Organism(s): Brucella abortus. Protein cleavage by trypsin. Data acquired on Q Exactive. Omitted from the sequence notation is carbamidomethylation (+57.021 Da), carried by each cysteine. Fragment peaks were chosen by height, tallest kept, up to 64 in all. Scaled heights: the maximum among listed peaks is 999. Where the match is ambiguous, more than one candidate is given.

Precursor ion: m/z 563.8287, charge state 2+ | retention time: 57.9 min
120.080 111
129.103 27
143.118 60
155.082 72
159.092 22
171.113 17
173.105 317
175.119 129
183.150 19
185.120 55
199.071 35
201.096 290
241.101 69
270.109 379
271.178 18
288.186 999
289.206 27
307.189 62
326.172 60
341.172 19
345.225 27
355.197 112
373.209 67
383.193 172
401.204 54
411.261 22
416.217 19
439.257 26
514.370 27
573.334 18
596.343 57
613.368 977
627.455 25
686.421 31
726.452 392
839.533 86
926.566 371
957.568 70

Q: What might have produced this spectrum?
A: AESIIPIDIR
Posterior probability: 0.99

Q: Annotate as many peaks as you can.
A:
* 175.12 = y1+
* 270.11 = b3-H2O+
* 271.18 = y2-NH3+
* 307.19 = y5++
* 326.17 = internal-PID
* 373.21 = a4+
* 383.19 = b4-H2O+
* 401.20 = b4+
* 411.26 = internal-SIIP
* 439.26 = internal-IPID
* 596.34 = y5-NH3+
* 613.37 = y5+
* 726.45 = y6+
* 839.53 = y7+
* 926.57 = y8+
Further peaks fit a co-eluting peptide: AVSAIILDGIR [z=2] - b2+ 171.11, y3+ 345.23, y5+ 573.33, y6+ 686.42, y9+ 957.57